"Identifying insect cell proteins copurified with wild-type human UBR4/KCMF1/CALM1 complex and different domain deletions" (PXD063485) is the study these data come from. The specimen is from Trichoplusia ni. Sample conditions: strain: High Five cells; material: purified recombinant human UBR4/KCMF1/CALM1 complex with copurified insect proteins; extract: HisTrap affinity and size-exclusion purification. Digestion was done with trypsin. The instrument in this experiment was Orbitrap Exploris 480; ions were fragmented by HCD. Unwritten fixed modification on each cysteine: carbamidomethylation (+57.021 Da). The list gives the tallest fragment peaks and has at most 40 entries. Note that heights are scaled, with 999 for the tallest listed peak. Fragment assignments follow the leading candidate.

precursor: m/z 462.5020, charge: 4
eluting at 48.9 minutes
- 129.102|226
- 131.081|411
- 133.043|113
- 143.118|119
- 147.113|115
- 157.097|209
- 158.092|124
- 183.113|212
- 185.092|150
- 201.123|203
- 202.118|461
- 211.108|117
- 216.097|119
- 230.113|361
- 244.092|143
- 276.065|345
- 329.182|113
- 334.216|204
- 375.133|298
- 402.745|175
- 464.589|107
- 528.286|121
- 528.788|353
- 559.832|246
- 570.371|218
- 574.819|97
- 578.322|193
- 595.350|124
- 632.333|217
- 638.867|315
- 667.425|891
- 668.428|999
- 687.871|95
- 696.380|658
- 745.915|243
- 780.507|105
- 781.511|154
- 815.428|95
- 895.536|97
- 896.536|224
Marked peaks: y1-18 = 129.102, y1 = 147.113, b2-17 = 211.108, a3 = 329.182, y6^2 = 402.745, y11^3 = 464.589, y8^2 = 559.832, y9^2 = 595.350, y10^2 = 638.867, y11-17^2 = 687.871, y11^2 = 696.380, y12^2 = 745.915
Peptide: LNEVDSAWKPTRFRK
Probability: 0.99
Chemical formula: C83H131N25O23
Bond coverage: 7 of 14
Protein's organism: Trichoplusia ni
Measured neutral mass: 1845.979 Da
Residues the ladder does not order: L1-E3, W8-K9, P10-R14